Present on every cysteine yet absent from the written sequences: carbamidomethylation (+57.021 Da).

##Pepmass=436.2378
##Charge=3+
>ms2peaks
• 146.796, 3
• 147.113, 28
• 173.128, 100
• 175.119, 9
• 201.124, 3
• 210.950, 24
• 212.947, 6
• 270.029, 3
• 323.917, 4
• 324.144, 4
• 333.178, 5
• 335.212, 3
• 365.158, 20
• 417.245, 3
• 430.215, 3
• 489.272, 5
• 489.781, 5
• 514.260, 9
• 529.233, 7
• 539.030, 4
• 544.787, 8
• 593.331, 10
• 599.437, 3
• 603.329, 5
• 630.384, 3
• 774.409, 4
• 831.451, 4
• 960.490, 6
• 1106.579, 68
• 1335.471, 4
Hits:
#1 TVEIRN(+0.98)FLGEK | 98%
Mods: deamidation on N6
Formula: C58H95N15O19
Precursor error: -1.0 ppm
Cleavages seen: 6 of 10
Residues the ladder does not order: I4-N6, F7-L8, G9-E10
Peak identities:
- 147.113: y1
- 333.178: y3
- 593.331: y5
- 489.272: y8++
- 1106.579: y9
- 603.329: y10++
- 201.124: b2
- 544.787: y9-H2O++
- 173.128: a2
- 514.260: internal-EIRN(+0.98)

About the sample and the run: Sample organism: Caenorhabditis elegans. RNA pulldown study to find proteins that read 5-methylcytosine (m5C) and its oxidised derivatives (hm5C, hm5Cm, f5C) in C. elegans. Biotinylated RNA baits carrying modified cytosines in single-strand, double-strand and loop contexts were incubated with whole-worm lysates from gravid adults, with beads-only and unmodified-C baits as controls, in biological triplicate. Conditions of this sample: material: whole worm lysate, RNA bait pulldown; time: gravid adult; medium: NGM plates with E. coli HB101. Proteins were subjected to digestion with trypsin. The spectra were recorded on Q Exactive. The peak lists were processed by MaxQuant, which moves fragments of known charge to their 1+ m/z.